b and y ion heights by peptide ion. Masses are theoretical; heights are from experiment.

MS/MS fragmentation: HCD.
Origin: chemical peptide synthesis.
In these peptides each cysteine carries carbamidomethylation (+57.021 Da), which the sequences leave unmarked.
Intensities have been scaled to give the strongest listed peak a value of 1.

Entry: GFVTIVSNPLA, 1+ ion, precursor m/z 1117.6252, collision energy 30
#1 203.1390 / 0.088 y2
#2 205.0972 / 0.188 b2
#3 300.1918 / 1.000 y3
#4 304.1656 / 0.400 b3
#5 405.2133 / 0.688 b4
#6 414.2347 / 0.213 y4
#7 518.2973 / 0.462 b5
#8 617.3657 / 0.213 b6
#9 704.3978 / 0.112 b7

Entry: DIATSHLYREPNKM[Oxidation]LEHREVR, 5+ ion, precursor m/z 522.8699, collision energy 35
#1 175.1190 / 0.350 y1
#2 229.1183 / 0.370 b2
#3 274.1874 / 0.530 y2
#4 280.1692 / 0.020 y4^2
#5 300.1554 / 0.030 b3
#6 348.6986 / 1.000 y5^2
#7 403.2299 / 0.040 y3
#8 405.2205 / 0.030 y9^3
#9 413.2199 / 0.020 y6^2
#10 469.7620 / 0.080 y7^2
#11 475.5858 / 0.050 y11^3
#12 509.2634 / 0.020 b13^3
#13 529.2749 / 0.020 b9^2
#14 543.2797 / 0.080 y8^2
#15 570.6337 / 0.030 y13^3
#16 607.3271 / 0.040 y9^2
#17 624.9881 / 0.290 y14^3
#18 662.6828 / 0.380 y15^3
#19 664.3486 / 0.030 y10^2
#20 708.3691 / 0.130 y16^3
#21 712.8750 / 0.050 y11^2
#22 737.3798 / 0.200 y17^3
#23 738.3781 / 0.100 b7
#24 771.0623 / 0.050 y18^3
#25 777.3963 / 0.030 y12^2
#26 825.4326 / 0.020 y6
#27 936.9785 / 0.020 y14^2

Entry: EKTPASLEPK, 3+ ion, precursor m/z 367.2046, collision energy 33
#1 147.1128 / 0.180 y1
#2 244.1656 / 1.000 y2
#3 258.1448 / 0.070 b2
#4 359.1925 / 0.090 b3
#5 373.2082 / 0.050 y3
#6 456.2453 / 0.030 b4
#7 486.2922 / 0.070 y4
#8 573.3243 / 0.190 y5
#9 644.3614 / 0.030 y6

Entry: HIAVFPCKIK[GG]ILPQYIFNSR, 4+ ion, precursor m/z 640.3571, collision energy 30
#1 175.1190 / 0.090 y1
#2 251.1503 / 0.400 b2
#3 262.1510 / 0.040 y2
#4 318.6768 / 0.040 y5^2
#5 322.1874 / 0.160 b3
#6 376.1939 / 0.180 y3
#7 421.2558 / 0.410 b4
#8 512.7642 / 0.360 y8^2
#9 523.2623 / 1.000 y4
#10 544.6533 / 0.030 b13^3
#11 568.3242 / 0.520 b5
#12 587.3395 / 0.110 b14^3
#13 636.3464 / 0.690 y5
#14 641.6940 / 0.070 b15^3
#15 654.8659 / 0.130 b10^2
#16 711.4080 / 0.210 b11^2
#17 728.4114 / 0.030 b17^3
#18 767.9500 / 0.380 b12^2
#19 799.4097 / 0.740 y6
#20 825.4076 / 0.070 b7
#21 867.5067 / 0.040 y13^2
#22 880.5056 / 0.120 b14^2
#23 927.4683 / 0.130 y7
#24 953.5026 / 0.040 b8
#25 962.0373 / 0.150 b15^2
#26 1024.5210 / 0.380 y8
#27 1066.5867 / 0.050 b9

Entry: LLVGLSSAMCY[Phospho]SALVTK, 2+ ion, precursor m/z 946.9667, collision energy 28
#1 147.1128 / 0.130 y1
#2 227.1754 / 0.860 b2
#3 248.1605 / 0.500 y2
#4 326.2438 / 0.040 b3
#5 347.2289 / 0.320 y3
#6 383.2653 / 0.440 b4
#7 460.3130 / 0.170 y4
#8 496.3493 / 0.080 b5
#9 531.3501 / 0.060 y5
#10 576.7451 / 0.050 y9^2
#11 583.3813 / 0.040 b6
#12 612.2637 / 0.040 y10^2
#13 618.3821 / 0.110 y6
#14 699.2957 / 0.040 y12^2
#15 741.4505 / 0.040 b8
#16 784.3484 / 0.070 y14^2
#17 833.8826 / 0.220 y15^2
#18 861.4117 / 0.200 y7
#19 1021.4424 / 0.530 y8
#20 1152.4829 / 0.830 y9
#21 1223.5200 / 0.490 y10
#22 1310.5520 / 0.620 y11
#23 1397.5841 / 1.000 y12
#24 1510.6681 / 0.070 y13
#25 1567.6896 / 0.400 y14
#26 1666.7581 / 0.140 y15

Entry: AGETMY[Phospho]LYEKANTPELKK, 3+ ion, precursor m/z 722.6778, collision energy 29
#1 129.0659 / 0.290 b2
#2 147.1128 / 0.140 y1
#3 258.1085 / 0.250 b3
#4 275.2078 / 0.100 y2
#5 359.1561 / 0.120 b4
#6 388.2918 / 0.090 y3
#7 450.7611 / 0.030 y8^2
#8 490.1966 / 0.010 b5
#9 514.8086 / 0.120 y9^2
#10 579.3299 / 0.090 y10^2
#11 614.3872 / 0.310 y5
#12 660.8615 / 0.180 y11^2
#13 715.4349 / 0.120 y6
#14 717.4036 / 0.200 y12^2
#15 733.2263 / 0.020 b6
#16 829.4778 / 0.140 y7
#17 838.9184 / 0.650 y13^2
#18 846.3104 / 0.020 b7
#19 900.5149 / 0.190 y8
#20 904.4387 / 0.700 y14^2
#21 954.9625 / 1.000 y15^2
#22 1009.3737 / 0.020 b8
#23 1019.4838 / 0.110 y16^2
#24 1028.6099 / 0.080 y9
#25 1047.9945 / 0.200 y17^2
#26 1138.4163 / 0.020 b9
#27 1157.6525 / 0.060 y10
#28 1320.7158 / 0.020 y11

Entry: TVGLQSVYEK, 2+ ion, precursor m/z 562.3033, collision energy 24
#1 147.1128 / 0.020 y1
#2 201.1234 / 0.420 b2
#3 258.1448 / 0.090 b3
#4 276.1554 / 0.020 y2
#5 371.2289 / 0.040 b4
#6 377.1925 / 0.020 y6^2
#7 439.2187 / 0.050 y3
#8 462.2453 / 0.020 y8^2
#9 499.2875 / 0.010 b5
#10 511.7795 / 0.060 y9^2
#11 538.2871 / 0.020 y4
#12 625.3192 / 0.100 y5
#13 753.3777 / 0.160 y6
#14 866.4618 / 0.040 y7
#15 923.4833 / 1.000 y8

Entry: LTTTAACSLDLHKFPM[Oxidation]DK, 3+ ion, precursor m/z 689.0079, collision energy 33
#1 147.1128 / 0.410 y1
#2 215.1390 / 0.610 b2
#3 262.1397 / 0.130 y2
#4 459.7287 / 0.120 y7^2
#5 506.2279 / 1.000 y4
#6 516.2708 / 0.170 y8^2
#7 573.7842 / 0.110 y9^2
#8 653.2963 / 0.460 y5
#9 673.8423 / 0.320 y11^2
#10 753.8576 / 0.570 y12^2
#11 781.3913 / 0.400 y6
#12 789.3762 / 0.890 y13^2
#13 824.8947 / 0.790 y14^2
#14 875.4186 / 0.440 y15^2
#15 918.4502 / 0.470 y7
#16 919.4553 / 0.130 b9
#17 925.9424 / 0.610 y16^2
#18 976.4662 / 0.270 y17^2
#19 1031.5343 / 0.160 y8
#20 1146.5612 / 0.160 y9
#21 1346.6772 / 0.190 y11
#22 1506.7080 / 0.100 y12

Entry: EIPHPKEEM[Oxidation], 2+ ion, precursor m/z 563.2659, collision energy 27
#1 166.0532 / 0.200 y1
#2 243.1339 / 0.140 b2
#3 295.0958 / 0.010 y2
#4 340.1867 / 0.060 b3
#5 393.6762 / 0.050 y6^2
#6 424.1384 / 0.070 y3
#7 442.2025 / 1.000 y7^2
#8 477.2456 / 0.050 b4
#9 480.7429 / 0.020 b8^2
#10 498.7446 / 0.100 y8^2
#11 552.2334 / 0.030 y4
#12 649.2861 / 0.490 y5
#13 702.3933 / 0.060 b6
#14 786.3451 / 0.080 y6
#15 883.3978 / 0.320 y7
#16 960.4785 / 0.090 b8
#17 996.4819 / 0.030 y8

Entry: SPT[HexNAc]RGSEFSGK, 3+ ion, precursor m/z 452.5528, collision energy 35
#1 147.1128 / 0.600 y1
#2 185.0921 / 0.090 b2
#3 204.1343 / 1.000 y2
#4 291.1663 / 0.680 y3
#5 438.2347 / 0.260 y4
#6 567.2773 / 0.020 y5
#7 586.2831 / 0.100 y9^2
#8 654.3093 / 0.020 y6
#9 711.3308 / 0.090 y7
#10 867.4319 / 0.020 y8

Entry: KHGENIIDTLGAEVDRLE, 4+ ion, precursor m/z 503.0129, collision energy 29
#1 148.0604 / 0.160 y1
#2 261.1445 / 0.060 y2
#3 266.1612 / 0.020 b2
#4 316.1741 / 0.150 y5^2
#5 336.8418 / 0.030 b9^3
#6 340.1797 / 0.080 b6^2
#7 380.6954 / 0.020 y6^2
#8 393.5436 / 0.030 b11^3
#9 396.7218 / 0.070 b7^2
#10 416.2140 / 0.020 y7^2
#11 417.2456 / 0.170 y3
#12 444.7247 / 0.010 y8^2
#13 454.2352 / 0.200 b8^2
#14 501.2667 / 0.020 y9^2
#15 504.7591 / 0.700 b9^2
#16 532.2725 / 1.000 y4
#17 561.3011 / 0.130 b10^2
#18 566.2681 / 0.040 b5
#19 589.8118 / 0.690 b11^2
#20 625.3304 / 0.360 b12^2
#21 631.3409 / 1.000 y5
#22 679.3522 / 0.120 b6
#23 689.8517 / 0.160 b13^2
#24 760.3835 / 0.440 y6
#25 792.4363 / 0.070 b7
#26 831.4207 / 0.070 y7
#27 888.4421 / 0.180 y8
#28 907.4632 / 0.050 b8
#29 1008.5109 / 0.090 b9
#30 1121.5950 / 0.020 b10
#31 1178.6165 / 0.020 b11